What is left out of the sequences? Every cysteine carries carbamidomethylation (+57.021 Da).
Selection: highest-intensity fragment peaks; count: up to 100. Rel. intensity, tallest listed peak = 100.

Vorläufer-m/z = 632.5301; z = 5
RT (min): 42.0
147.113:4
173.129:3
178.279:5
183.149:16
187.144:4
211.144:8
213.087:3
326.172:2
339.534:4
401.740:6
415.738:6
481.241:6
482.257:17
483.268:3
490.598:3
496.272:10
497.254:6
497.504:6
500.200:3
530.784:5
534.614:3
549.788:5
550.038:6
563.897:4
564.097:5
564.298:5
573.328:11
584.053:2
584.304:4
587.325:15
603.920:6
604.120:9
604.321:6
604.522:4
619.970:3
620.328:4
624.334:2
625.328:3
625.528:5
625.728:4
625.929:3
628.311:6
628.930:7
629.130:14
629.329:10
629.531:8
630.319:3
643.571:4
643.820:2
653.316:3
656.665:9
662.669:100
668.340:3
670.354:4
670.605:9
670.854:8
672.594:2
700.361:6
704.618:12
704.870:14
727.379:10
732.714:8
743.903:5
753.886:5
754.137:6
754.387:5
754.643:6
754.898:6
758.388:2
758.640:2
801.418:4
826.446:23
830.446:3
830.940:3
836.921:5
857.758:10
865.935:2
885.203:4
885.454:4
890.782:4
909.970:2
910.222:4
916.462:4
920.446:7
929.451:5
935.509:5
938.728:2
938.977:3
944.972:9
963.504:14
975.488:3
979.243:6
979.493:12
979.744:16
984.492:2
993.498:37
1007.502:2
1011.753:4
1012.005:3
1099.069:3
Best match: [+42.0106]-TSIHFVVHPLPGTEDQLNDRLREVSEK
Confidence: 99%
Mods: acetylation on the N-terminus | Molecular formula: C138H220N40O45 | Calculated mass: 3157.6156 Da | Intensity explained: 59% | Backbone bonds with an ion: 16 of 26 | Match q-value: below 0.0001 | Neutral mass: 3157.614 Da | Residues whose order the peaks leave open: S2-I3, Q16-D19, R20-E26
Matched peaks:
147.113,y1
339.534,y8+++
743.903,y12++
496.272,y12+++
801.418,y13++
534.614,y13+++
865.935,y14++
916.462,y15++
944.972,y16++
630.319,y16+++
993.498,y17++
662.669,y17+++
700.361,y18+++
732.714,y19+++
563.897,y24^5
603.920,y26^5
481.241,b4
628.311,b5
727.379,b6
826.446,b7
963.504,b8
482.257,b8++
530.784,b9++
587.325,b10++
836.921,b15++
984.492,y17-H2O++
213.087,b2-H2O
326.172,b3-H2O
935.509,a8
628.930,precursor-H2O^5
629.130,precursor-NH3^5
183.149,internal PL-CO
211.144,internal PL
483.268,internal HFVV
500.200,internal PGTED
564.097,y24^5 M+1
564.298,y24^5 M+2
604.120,y26^5 M+1
604.321,y26^5 M+2
604.522,y26^5 M+3
629.329,precursor-NH3^5 M+1
629.531,precursor-NH3^5 M+2

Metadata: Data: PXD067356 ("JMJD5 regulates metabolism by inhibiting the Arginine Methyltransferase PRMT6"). The study covers Homo sapiens and Mus musculus. The study asks how the dioxygenase JMJD5 acts on its targets and identifies arginine hydroxylation of ISY1, which then inhibits PRMT6. These runs analyse ISY1 in the presence of wild-type or catalytically dead JMJD5, in triplicate, presumably to detect the JMJD5-dependent hydroxylation. Sample details: genotype: JMJD5 catalytically dead mutant. The peptides come from proteins digested with trypsin. Data were collected with HCD fragmentation on Orbitrap Fusion Lumos.